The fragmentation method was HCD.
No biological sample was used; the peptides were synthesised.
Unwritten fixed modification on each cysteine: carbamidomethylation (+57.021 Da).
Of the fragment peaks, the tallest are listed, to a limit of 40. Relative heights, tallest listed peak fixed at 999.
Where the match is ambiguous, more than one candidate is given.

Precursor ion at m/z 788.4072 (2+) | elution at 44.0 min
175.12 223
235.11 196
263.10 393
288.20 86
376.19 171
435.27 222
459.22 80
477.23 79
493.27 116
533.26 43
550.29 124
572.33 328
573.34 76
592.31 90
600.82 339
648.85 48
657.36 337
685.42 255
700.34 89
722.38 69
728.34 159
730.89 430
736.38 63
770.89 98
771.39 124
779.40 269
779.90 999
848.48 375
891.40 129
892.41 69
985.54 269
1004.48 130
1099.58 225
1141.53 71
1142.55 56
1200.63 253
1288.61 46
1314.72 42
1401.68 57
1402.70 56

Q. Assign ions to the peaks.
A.
175.12  y1 +R
288.20  y2 +L
435.27  y3 +F
572.33  y4 +H
685.42  y5 +L
848.48  y6 +Y
985.54  y7 +H
493.27  y7++
1099.58  y8 +N
550.29  y8++
1200.63  y9 +T
600.82  y9++
657.36  y10++ +L
730.89  y11++ +F
263.10  b2 +DF
376.19  b3 +L
477.23  b4 +T
728.34  b6 +NH
891.40  b7 +Y
1004.48  b8 +L
1141.53  b9 +H
1288.61  b10 +F
1401.68  b11 +L
592.31  y9-NH3++
648.85  y10-NH3++
722.38  y11-NH3++
459.22  b4-H2O
235.11  a2
700.34  a6
779.40  parent-H2O++
779.90  parent-NH3++

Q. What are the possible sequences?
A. DFLTNHYLHFLR 0.99

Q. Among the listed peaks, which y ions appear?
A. y1, y2, y3, y4, y5, y6, y7, y8, y9, y10 and y11.